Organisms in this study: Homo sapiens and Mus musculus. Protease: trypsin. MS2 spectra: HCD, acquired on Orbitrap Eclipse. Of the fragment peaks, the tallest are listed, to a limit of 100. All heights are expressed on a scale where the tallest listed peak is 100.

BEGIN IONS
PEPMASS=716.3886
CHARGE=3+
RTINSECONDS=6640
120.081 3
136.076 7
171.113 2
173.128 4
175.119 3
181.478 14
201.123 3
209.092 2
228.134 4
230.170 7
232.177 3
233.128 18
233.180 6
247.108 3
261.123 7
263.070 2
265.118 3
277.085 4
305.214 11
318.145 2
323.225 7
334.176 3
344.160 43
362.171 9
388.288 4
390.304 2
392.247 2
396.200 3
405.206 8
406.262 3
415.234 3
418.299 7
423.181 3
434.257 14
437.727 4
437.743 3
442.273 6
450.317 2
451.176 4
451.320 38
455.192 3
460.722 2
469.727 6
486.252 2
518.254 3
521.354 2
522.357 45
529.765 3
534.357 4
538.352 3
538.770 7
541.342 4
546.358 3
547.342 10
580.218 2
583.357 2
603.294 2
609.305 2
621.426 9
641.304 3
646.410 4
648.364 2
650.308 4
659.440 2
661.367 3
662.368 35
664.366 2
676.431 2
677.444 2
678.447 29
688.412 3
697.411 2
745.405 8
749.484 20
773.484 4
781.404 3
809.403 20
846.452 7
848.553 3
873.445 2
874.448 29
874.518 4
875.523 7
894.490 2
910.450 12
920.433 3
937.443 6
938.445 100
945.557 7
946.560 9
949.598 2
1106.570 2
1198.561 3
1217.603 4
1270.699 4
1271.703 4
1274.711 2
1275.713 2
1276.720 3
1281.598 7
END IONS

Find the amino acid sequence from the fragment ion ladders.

Precursor (3+) at m/z 716.3886: neutral mass 2146.144 Da.

y series, C-terminal residue first, counted from water plus a proton (19.018):
y1 451.320: +432.302 = K(+304.21)
y2 522.357: +71.037 = A
y3 621.426: +99.069 = V
y4 678.447: +57.021 = G
y5 749.484: +71.037 = A
y6 848.553: +99.069 = V
y7 949.598: +101.045 = T
Last y ion to MH+: 1197.55 = an unassigned stretch

b series (read from the N-terminus; start 1.007, a proton):
b1 434.257: +433.250 = E with the terminal +304.21
b2 547.342: +113.085 = L/I
b3 662.368: +115.026 = D
b4 809.403: +147.035 = M(+15.99)
b5 938.445: +129.042 = E
b7 1198.561: +260.116 = a gap consistent with L/I + M(+15.99), or P + Y

The steps fix (+304.21)-ELDM(+15.99)E(260.116 Da)TVAGVAK(+304.21), where a mass stands for residues that they leave open. Leu and Ile weigh the same, so both are written L.

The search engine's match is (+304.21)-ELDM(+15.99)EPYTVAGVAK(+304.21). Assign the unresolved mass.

260.116: PY, 260.116 by calculation
Its calculated mass is 2146.148 Da, and the precursor gives 2146.144.

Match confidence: very high
Peak identities: 938.445 b(5), 522.357 y(2), 344.160 internal PYT-H2O, 451.320 y(1), 662.368 b(3), 678.447 y(4), 874.448 b(5)-CH4SO, 809.403 b(4), 749.484 y(5), 233.128 internal PY-CO, 434.257 b(1), 910.450 a(5), 305.214 whole tag, 547.342 b(2), 621.426 y(3), 362.171 internal PYT, 745.405 b(4)-CH4SO, 261.123 internal PY, 136.076 imm Y, 1281.598 b(8)-H2O, 228.134 internal VAG, 173.128 internal TV-CO, 277.085 internal M(+15.99)E, 201.123 internal TV, 265.118 internal YT, 247.108 internal YT-H2O, 1198.561 b(7), 781.404 a(4), 848.553 y(6), 406.262 a(1), 661.367 y(10)-NH3++, 920.433 b(5)-H2O, 263.070 internal DM(+15.99), 949.598 y(7), 171.113 internal VA